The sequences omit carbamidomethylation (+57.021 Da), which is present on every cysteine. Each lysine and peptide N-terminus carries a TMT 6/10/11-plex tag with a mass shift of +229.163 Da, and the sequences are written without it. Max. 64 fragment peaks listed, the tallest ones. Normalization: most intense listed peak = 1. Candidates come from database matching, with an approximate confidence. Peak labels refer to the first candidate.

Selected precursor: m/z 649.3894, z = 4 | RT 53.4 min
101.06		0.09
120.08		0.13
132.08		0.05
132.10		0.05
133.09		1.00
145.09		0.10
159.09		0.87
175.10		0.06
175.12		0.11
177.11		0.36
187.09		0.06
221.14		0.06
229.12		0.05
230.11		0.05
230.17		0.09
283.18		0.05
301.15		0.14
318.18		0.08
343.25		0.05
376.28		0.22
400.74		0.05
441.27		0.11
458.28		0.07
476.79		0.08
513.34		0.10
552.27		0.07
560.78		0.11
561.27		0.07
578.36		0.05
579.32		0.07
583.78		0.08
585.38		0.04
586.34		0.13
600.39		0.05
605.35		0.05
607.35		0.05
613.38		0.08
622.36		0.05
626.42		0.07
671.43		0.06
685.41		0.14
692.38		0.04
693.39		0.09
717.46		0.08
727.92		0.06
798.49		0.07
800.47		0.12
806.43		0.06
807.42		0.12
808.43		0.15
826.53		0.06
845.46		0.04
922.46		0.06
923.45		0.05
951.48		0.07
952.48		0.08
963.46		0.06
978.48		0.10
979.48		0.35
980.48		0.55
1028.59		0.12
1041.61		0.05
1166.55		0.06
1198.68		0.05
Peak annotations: 376.28 y1 +K | 513.34 y2 +H | 626.42 y3 +I | 826.53 y5 +SI | 613.38 y9(2+) | 727.92 y11(2+) +TQ | 343.25 b1 +I | 586.34 b3 +NE | 685.41 b4 +V | 798.49 b5 +L | 1041.61 b8 +TAA | 230.17 tag ion
Suggested sequence: INEVLTAAVTQASLQSIIHK [good]
Modified residues: only the fixed ones | Error: +2.9 ppm | Backbone bonds with an ion: 11 of 19 | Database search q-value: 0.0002 | Measured neutral mass: 2593.528 Da | Order not shown by the fragments: N2-E3, T6-A8, T10-Q11, A12-Q15, S16-I17

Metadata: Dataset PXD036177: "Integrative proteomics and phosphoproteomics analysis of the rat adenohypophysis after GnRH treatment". Taxonomy: Rattus norvegicus. The sample: material: adenohypophysis; multiplexed conditions: negative control and GnRH (gonadorelin) treated. The digestion used trypsin. Instrument used: Q Exactive HF. Fragmentation used: HCD.